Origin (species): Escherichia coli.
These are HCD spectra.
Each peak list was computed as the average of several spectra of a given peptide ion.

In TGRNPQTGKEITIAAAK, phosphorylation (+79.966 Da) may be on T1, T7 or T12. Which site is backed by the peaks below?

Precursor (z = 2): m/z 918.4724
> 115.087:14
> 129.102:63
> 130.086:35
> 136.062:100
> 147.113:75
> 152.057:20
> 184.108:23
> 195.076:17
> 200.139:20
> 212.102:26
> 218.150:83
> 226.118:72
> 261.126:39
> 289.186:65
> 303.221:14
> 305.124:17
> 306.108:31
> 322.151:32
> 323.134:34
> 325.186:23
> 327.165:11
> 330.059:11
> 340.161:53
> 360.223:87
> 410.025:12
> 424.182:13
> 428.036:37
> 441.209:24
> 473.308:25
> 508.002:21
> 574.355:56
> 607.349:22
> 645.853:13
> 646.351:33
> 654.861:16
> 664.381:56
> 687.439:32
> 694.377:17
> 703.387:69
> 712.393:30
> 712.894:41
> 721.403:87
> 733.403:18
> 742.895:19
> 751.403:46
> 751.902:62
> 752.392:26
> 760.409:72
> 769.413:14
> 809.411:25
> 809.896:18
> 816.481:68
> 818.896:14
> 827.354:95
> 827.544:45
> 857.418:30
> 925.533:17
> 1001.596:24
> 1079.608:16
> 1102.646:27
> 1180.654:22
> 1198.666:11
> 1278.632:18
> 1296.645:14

T1 is the site: T[Phospho]GRNPQTGKEITIAAAK. There is a fit between y13^2+ at 664.381, y14^2+ at 721.403 and y11 at 1102.646 and T1, and none between y13^2+ at 664.381, y14^2+ at 721.403 and y11 at 1102.646 and T7. A modification at T1 accounts for y13^2+ at 664.381, y14^2+ at 721.403 and y8 at 816.481, whereas one at T12 does not.

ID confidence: probable
Assigned peaks:
  147.113 y1
  218.150 y2
  289.186 y3
  360.223 y4
  473.308 y5
  574.355 y6
  687.439 y7
  816.481 y8
  1001.596 y10
  1102.646 y11
  664.381 y13^2+
  721.403 y14^2+
  809.896 b15^2+
  129.102 y1-H2O
  130.086 y1-NH3
  200.139 y2-H2O
  712.393 y14-H2O^2+
  712.894 y14-NH3^2+
  327.165 internal PQT
  340.161 internal NPQ
  441.209 internal NPQT